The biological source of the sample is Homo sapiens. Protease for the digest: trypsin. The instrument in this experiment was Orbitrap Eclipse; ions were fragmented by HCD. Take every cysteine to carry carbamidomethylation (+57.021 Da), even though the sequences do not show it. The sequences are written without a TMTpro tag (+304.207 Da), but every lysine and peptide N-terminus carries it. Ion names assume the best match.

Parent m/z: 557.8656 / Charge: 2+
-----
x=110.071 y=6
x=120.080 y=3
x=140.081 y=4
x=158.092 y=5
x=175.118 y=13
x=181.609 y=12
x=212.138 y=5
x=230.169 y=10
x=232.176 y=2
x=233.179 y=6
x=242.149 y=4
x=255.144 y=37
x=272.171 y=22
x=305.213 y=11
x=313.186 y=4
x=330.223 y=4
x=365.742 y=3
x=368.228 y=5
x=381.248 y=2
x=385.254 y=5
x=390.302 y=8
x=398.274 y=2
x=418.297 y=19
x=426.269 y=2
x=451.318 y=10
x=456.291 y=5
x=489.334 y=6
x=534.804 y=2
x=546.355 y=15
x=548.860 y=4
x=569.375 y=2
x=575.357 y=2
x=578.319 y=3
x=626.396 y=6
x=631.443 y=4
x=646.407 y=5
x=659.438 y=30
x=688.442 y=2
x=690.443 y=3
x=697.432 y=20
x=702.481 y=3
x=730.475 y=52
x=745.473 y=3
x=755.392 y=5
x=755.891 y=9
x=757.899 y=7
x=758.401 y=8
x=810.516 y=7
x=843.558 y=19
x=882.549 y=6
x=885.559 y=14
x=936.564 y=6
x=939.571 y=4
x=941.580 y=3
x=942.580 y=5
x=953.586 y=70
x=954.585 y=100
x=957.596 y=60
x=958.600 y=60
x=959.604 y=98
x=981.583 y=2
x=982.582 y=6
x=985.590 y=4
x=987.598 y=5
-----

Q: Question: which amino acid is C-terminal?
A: Arginine (R)

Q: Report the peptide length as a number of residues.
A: A total of 8 residues.

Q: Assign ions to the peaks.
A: 175.118: y1 +R, 272.171: y2 +P, 385.254: y3 +L, 456.291: y4 +A, 569.375: y5 +L, 626.396: y6 +G, 697.432: y7 +A, 418.297: b1 +L, 489.334: b2 +A, 546.355: b3 +G, 659.438: b4 +L, 730.475: b5 +A, 843.558: b6 +L, 158.092: y1-NH3, 255.144: y2-NH3, 368.228: y3-NH3, 390.302: a1, 631.443: a4, 702.481: a5, 548.860: precursor-H2O²⁺, 242.149: internal AGL, 313.186: internal AGLA, 305.213: cleaved tag

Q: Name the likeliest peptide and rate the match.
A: LAGLALPR [high, 99%]

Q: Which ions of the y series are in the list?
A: y1, y2, y3, y4, y5, y6 and y7.

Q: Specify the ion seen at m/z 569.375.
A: mz=569.375; ion=y5; description=the last 5 residues (LALPR), charge 1+

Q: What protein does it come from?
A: Dual specificity protein phosphatase 23 (DUSP23, Q9BVJ7), residues 16 to 23.